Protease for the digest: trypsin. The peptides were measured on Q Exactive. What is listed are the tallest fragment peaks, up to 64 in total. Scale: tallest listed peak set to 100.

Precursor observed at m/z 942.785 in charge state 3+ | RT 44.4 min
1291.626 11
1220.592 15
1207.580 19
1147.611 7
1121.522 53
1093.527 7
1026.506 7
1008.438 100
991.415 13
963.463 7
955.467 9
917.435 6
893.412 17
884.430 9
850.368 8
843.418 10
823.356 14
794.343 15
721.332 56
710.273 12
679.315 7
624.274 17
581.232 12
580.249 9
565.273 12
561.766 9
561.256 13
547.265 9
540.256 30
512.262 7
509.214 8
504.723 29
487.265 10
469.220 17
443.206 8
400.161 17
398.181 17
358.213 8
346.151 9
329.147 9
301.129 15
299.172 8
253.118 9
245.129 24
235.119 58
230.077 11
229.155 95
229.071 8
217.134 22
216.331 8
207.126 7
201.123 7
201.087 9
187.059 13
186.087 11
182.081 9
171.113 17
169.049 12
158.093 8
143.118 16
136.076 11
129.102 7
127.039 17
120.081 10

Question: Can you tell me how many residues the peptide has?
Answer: 25 residues long.

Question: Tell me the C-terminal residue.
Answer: Tyrosine [Y].

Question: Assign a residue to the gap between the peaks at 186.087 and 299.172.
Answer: The gap is 113.085, which matches leucine or isoleucine (L/I), residue mass 113.084.

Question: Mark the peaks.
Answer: 182.081 y1; 253.118 y2; 624.274 y5; 721.332 y6; 850.368 y7; 963.463 y8; 1207.580 y10; 186.087 b2; 299.172 b3; 565.273 b5; 679.315 b6; 794.343 b7; 893.412 b8; 1008.438 b9; 504.723 b9++; 1121.522 b10; 1220.592 b11; 1291.626 b12; 547.265 b5-H2O; 991.415 b9-NH3; 1093.527 b20-NH3++; 158.093 a2; 143.118 int(VA-CO); 171.113 int(VA); 207.126 int(PH-CO); 217.134 int(PF-CO); 230.077 int(ND); 235.119 int(PH); 245.129 int(PF); 301.129 int(HY); 329.147 int(NDV); 358.213 int(PFI); 398.181 int(PHY); 443.206 int(HYAA); 469.220 int(PHYA); 540.256 int(PHYAA); 120.081 F immonium; 136.076 Y immonium

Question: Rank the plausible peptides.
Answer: NAIEHNDVDIVAVNDPFIEPHYAAY
Estimated confidence: 99%
Also possible: none

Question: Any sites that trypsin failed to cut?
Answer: The peptide contains none.

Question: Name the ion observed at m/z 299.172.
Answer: The identity of the m/z 299.172 peak is b3: the first 3 residues (NAI), charge 1+.